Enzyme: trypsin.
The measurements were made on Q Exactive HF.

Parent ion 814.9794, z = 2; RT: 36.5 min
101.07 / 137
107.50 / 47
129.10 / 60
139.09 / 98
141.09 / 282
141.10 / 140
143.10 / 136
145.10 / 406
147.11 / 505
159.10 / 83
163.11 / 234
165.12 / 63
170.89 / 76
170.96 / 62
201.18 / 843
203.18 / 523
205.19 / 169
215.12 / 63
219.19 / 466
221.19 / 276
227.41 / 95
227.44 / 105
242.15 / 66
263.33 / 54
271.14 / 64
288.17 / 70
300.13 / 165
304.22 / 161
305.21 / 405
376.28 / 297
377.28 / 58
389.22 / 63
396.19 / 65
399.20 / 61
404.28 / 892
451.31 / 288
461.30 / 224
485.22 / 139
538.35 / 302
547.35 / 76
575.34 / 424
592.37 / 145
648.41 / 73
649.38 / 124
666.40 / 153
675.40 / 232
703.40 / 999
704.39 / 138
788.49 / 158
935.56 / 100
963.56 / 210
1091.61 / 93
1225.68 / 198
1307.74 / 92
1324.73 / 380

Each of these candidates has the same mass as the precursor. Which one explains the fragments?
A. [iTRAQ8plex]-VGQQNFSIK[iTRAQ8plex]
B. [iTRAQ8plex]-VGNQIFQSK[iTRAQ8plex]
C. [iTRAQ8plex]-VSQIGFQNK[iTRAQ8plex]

Choose B, [iTRAQ8plex]-VGNQIFQSK[iTRAQ8plex].

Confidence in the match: high
Assigned peaks: 451.31 [y1], 538.35 [y2], 666.40 [y3], 1225.68 [y8], 404.28 [b1], 461.30 [b2], 575.34 [b3], 703.40 [b4], 963.56 [b6], 1091.61 [b7], 649.38 [y3-NH3], 376.28 [a1], 547.35 [a3], 675.40 [a4], 935.56 [a6], 389.22 [int(QIF)], 101.07 [imm(Q)], 305.21 [whole tag]